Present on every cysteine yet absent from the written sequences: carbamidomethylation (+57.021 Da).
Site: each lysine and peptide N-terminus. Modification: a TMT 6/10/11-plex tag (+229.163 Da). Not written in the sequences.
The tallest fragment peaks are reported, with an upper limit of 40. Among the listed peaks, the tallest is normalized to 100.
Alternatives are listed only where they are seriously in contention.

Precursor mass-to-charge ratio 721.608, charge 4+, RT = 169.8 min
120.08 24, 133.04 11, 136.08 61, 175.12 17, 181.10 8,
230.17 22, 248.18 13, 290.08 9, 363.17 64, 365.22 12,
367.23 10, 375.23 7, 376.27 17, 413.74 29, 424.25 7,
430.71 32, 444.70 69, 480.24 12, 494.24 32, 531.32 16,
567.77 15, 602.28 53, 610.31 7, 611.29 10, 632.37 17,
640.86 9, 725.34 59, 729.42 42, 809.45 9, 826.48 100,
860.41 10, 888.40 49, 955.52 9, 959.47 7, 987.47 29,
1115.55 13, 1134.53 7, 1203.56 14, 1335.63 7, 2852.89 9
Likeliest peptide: HGGEDYVFSLLTGYCEPPTGVSLR (99%)
Modified residues: only the fixed ones
Monoisotopic mass: 2882.4112 Da
Source protein: Cytochrome c1, heme protein, mitochondrial (CYC1, P08574)
Residues: 205-228
Organism: Homo sapiens
Residues the ladder does not order: G3-E4, L10-T12, G13-Y14, G20-V21, S22-L23
Explained peaks:
- 120.08: immonium F
- 133.04: immonium C(cam)
- 136.08: immonium Y
- 175.12: y1
- 230.17: cleaved tag
- 290.08: int(CE)
- 363.17: b5++
- 365.22: y7++
- 367.23: b1
- 375.23: y3
- 413.74: y8++
- 424.25: b2
- 444.70: b6++
- 494.24: b7++
- 531.32: y5
- 567.77: b8++
- 602.28: b9-H2O++
- 610.31: b4
- 611.29: b9++
- 632.37: y6
- 725.34: b5
- 729.42: y7
- 809.45: y8-NH3
- 826.48: y8
- 860.41: a6
- 888.40: b6
- 955.52: y9
- 959.47: a7
- 987.47: b7
- 1115.55: y10
- 1134.53: b8
- 1203.56: b9-H2O
- 1335.63: y12

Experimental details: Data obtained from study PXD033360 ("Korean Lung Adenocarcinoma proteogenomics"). The sample originates from Homo sapiens. Sample conditions: material: lung tissue; clinical group: never-smoker lung adenocarcinoma without EGFR or ALK alteration; extract: tryptic peptides, high-pH reversed-phase fraction, global proteome; fraction: 22. Cleavage enzyme: trypsin. Peptides were fragmented with HCD and the spectra were recorded on Q Exactive.